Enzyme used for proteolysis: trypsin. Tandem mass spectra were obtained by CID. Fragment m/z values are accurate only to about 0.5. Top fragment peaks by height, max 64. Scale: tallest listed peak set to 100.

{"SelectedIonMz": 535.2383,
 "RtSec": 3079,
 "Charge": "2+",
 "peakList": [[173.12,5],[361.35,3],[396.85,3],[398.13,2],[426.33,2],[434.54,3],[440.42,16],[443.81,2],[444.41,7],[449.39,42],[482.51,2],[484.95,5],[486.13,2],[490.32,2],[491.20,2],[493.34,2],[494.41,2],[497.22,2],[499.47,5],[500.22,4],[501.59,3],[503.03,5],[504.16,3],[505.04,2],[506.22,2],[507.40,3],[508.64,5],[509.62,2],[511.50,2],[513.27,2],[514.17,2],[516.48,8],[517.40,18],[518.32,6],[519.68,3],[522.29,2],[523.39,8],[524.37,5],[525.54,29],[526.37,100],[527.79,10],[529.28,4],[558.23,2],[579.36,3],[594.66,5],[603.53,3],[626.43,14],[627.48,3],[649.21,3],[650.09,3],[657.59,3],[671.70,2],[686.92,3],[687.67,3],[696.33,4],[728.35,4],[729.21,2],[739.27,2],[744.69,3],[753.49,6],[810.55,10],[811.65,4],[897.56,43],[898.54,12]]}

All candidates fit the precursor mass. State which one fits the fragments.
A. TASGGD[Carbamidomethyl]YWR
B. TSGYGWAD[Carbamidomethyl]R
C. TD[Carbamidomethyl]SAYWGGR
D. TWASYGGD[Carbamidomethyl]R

A, TASGGD[Carbamidomethyl]YWR. Matched b and y fragment ions: 9 for A, 1 for B, 2 for C and 1 for D.

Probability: 0.90
Fragment assignments:
173.12 → b2
361.35 → y2
440.42 → y7-18^2+
449.39 → y7^2+
507.40 → y3-17
526.37 → prec-18^2+
696.33 → y4
753.49 → y5
810.55 → y6
811.65 → y6 M+1
897.56 → y7
898.54 → y7 M+1